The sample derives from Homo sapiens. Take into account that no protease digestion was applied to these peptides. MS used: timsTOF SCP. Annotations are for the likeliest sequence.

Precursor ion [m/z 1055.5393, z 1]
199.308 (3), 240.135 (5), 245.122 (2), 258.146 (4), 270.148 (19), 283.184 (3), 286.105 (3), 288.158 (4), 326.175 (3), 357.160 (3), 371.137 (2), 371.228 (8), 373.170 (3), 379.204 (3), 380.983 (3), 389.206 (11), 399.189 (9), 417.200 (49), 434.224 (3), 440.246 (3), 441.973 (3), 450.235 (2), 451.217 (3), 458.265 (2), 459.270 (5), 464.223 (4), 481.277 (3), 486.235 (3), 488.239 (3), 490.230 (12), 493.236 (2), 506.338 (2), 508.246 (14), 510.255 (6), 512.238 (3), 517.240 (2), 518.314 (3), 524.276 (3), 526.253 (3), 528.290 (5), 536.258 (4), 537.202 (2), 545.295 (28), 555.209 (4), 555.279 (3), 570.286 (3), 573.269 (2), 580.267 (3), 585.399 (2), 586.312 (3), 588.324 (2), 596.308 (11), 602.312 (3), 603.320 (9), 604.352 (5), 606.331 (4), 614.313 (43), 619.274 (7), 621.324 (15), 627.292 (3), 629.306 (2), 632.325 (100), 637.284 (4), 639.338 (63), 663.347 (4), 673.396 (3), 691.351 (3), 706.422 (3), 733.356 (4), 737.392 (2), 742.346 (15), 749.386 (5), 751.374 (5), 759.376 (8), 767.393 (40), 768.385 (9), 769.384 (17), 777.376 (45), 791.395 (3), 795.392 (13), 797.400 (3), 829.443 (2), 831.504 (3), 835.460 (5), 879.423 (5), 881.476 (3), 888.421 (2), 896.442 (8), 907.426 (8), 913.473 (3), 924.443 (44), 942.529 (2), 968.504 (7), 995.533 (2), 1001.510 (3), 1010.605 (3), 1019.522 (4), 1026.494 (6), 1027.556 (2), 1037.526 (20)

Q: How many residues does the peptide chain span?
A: The peptide has 9 residues.

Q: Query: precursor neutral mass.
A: The m/z less the proton mass (1.00728), all multiplied by 1, is 1054.532 Da.

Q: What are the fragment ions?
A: 632.325 (b6); 639.338 (y5); 417.200 (b4); 777.376 (b7-H2O); 924.443 (b8); 614.313 (b6-H2O); 767.393 (a7); 545.295 (b5); 1037.526 (prec-H2O); 621.324 (y5-H2O); 508.246 (int(EKSY)); 795.392 (b7); 389.206 (a4); 399.189 (b4-H2O); 768.385 (y6); 896.442 (a8); 907.426 (b8-NH3); 371.228 (int(LEK)); 968.504 (y8); 240.135 (int(EK-H2O)); 258.146 (int(EK)); 288.158 (b3); 379.204 (int(KSY)); 881.476 (y7); 493.236 (y4-H2O); 458.265 (int(SLEK))

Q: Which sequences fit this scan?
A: SSLEKSYEL
Confidence: very high, 99%

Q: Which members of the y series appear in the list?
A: y5, y6, y7 and y8.

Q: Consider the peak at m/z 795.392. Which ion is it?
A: The ion at m/z 795.392 is b7, corresponding to the first 7 residues (SSLEKSY), charge 1+.